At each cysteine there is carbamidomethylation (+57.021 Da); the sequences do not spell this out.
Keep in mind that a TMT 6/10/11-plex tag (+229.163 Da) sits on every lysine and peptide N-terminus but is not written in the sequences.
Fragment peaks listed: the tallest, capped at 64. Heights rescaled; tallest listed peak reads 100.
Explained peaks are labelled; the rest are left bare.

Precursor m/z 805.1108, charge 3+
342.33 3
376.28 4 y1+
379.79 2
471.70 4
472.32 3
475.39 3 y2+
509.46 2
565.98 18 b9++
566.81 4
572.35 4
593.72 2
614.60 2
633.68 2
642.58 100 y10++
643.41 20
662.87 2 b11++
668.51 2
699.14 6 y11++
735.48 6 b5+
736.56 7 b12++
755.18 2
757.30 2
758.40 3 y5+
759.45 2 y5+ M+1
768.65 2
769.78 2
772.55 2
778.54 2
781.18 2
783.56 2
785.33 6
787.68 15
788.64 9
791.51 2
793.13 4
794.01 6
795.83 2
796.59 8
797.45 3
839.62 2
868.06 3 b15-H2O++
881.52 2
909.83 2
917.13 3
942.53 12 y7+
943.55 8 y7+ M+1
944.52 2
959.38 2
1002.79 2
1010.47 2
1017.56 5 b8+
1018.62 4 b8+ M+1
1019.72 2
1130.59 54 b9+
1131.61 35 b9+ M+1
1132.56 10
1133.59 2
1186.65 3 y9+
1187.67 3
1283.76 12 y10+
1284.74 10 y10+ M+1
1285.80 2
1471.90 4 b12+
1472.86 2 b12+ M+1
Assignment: AGVDYAPNLPPFPSPADVK [99%]
Modified residues: only the fixed ones
Molecular formula: C107[13C]8H175N23[15N]2O31
Precursor mass error: +0.4 ppm
Bond coverage: 9 of 18
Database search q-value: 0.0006
From protein: Tensin-3 (TNS3, Q68CZ2)
Location: 798-816
Organism: Homo sapiens
Neutral mass: 2412.311 Da
Stretches of unproven order: A1-Y5, A6-N8, P13-S14, P15-D17

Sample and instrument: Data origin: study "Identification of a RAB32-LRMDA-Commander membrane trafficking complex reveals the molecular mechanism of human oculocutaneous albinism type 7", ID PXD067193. The sample comes from Homo sapiens. The sample: material: GFP-trap pulldown from cultured cells; treatment: GFP-trap pull-down; method: TMT 10plex, high-pH fractionated, SPS-MS3, Proteome Discoverer result file. Protein digestion was performed with trypsin. Peptides were fragmented with CID. Fragment m/z values are accurate only to about 0.5.